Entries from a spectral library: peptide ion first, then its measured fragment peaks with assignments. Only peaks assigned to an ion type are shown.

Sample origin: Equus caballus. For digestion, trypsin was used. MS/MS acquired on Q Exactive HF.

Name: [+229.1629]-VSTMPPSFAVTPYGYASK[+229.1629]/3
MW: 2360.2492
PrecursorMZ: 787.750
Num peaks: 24
120.081 53 immonium F
136.076 20 immonium Y
230.170 81 cleaved tag
264.134 20 internal PPS-H2O
282.145 9 internal PPS
301.243 9 a1
318.144 10 internal PYG
329.238 12 b1
376.275 35 y1
463.307 28 y2
500.251 13 internal PPSFA
517.318 23 b3
534.345 34 y3
620.363 9 a4
630.348 7 b4-H2O
648.358 100 b4
697.408 13 y4
754.430 34 y5
911.487 18 b7-H2O
917.492 15 y6
929.495 17 b7
1014.545 49 y7
1115.592 10 y8
1147.602 13 b9
ID confidence: 99%

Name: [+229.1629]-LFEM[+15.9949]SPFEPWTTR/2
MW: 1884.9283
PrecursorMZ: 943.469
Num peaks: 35
120.081 11 immonium F
158.092 5 y1-NH3
159.092 4 immonium W
175.119 25 y1
199.108 3 internal EP-CO
227.102 4 internal EP
230.170 100 cleaved tag
256.144 7 internal PW-CO
259.140 7 y2-NH3
276.166 7 y2
284.139 9 internal PW
315.259 33 a1
343.254 44 b1
360.187 5 y3-NH3
374.171 5 internal PFE
377.214 5 y3
385.187 7 internal PWT
462.327 16 a2
490.322 23 b2
591.370 15 a3
619.365 25 b3
643.319 12 y5-NH3
660.346 52 y5
702.400 10 b4-CH4SO
789.435 13 b5-CH4SO
853.432 5 b5
911.472 75 parent-CH4SO^2+
1033.502 19 y8
1120.542 12 y9
1162.598 21 b8-CH4SO
1203.578 15 y10-CH4SO
1226.595 4 b8
1332.623 10 y11-CH4SO
1479.689 20 y12-CH4SO
1592.775 7 b11-H2O
ID confidence: 99%